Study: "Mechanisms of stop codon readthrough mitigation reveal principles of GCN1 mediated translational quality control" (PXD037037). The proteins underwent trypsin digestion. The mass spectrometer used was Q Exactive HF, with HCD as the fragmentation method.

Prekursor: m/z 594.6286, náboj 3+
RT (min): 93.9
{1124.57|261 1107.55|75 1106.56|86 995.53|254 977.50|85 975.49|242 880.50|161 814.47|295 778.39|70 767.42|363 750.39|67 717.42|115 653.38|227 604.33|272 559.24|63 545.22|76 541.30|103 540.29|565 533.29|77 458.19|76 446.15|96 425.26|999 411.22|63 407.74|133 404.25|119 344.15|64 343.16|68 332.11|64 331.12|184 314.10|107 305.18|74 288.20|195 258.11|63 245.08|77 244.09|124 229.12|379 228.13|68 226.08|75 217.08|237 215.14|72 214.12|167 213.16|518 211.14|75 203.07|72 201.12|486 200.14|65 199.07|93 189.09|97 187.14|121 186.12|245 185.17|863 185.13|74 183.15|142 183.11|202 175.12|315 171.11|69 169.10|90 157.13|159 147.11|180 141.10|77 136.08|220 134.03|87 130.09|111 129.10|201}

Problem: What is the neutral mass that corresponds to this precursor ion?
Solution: 1780.864 Da; that is (m/z − 1.00728) times 3.

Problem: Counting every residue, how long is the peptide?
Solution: Residue count: 15.

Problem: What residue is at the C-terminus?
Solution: Arginine (R).

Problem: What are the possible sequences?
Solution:
  IDSENVEDINLN[Deamidated]HLR (firm)

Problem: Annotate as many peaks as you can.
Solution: 175.12 is y1; 201.12 is a2; 229.12 is b2; 288.20 is y2; 331.12 is int SEN; 343.16 is int ENV; 344.15 is int VED; 425.26 is y3; 446.15 is int DSEN; 458.19 is int NVED; 540.29 is y4; 559.24 is b5; 653.38 is y5; 750.39 is y6-NH3; 767.42 is y6; 880.50 is y7; 995.53 is y8; 1106.56 is y9-H2O; 1107.55 is y9-NH3; 1124.57 is y9

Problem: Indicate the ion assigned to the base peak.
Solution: The signal at m/z 425.26 corresponds to y3, namely the last 3 residues (HLR), charge 1+.

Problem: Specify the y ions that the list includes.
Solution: y1, y2, y3, y4, y5, y6, y7, y8 and y9.

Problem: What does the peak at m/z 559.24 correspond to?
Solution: m/z: 559.24 | Ion: b5 | Description: the first 5 residues (IDSEN), charge 1+